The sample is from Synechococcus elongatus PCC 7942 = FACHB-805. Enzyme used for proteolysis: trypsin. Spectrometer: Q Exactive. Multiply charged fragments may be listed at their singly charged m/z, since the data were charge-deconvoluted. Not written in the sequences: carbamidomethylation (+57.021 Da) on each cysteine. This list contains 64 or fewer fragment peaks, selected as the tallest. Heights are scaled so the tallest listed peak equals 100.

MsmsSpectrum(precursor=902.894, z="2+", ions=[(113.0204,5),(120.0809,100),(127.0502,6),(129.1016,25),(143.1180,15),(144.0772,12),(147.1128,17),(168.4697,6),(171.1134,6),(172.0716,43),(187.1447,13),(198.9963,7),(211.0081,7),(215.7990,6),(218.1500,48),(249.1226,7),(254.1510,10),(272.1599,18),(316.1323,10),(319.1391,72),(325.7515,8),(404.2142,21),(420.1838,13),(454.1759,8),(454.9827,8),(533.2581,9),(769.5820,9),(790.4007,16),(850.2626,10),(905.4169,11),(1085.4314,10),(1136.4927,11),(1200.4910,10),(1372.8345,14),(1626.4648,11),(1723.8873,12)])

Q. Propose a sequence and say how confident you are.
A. NGFTSVM[Oxidation]M[Oxidation]DGSLEADAK (firm)

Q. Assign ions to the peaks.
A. {"120.08": "imm. F", "319.14": "b3", "218.15": "y2", "172.07": "b2", "129.10": "y1-H2O", "404.21": "y4", "147.11": "y1", "790.40": "y8", "420.18": "b4", "144.08": "a2", "905.42": "y9", "533.26": "y5", "249.12": "internal-FT"}

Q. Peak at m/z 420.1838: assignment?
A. m/z 420.1838 represents b4, namely the first 4 residues (NGFT), charge 1+.

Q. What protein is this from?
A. Fructose-1,6-bisphosphate aldolase (cbbA, Q8VW88), residues 97 to 113.

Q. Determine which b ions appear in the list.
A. b2, b3 and b4.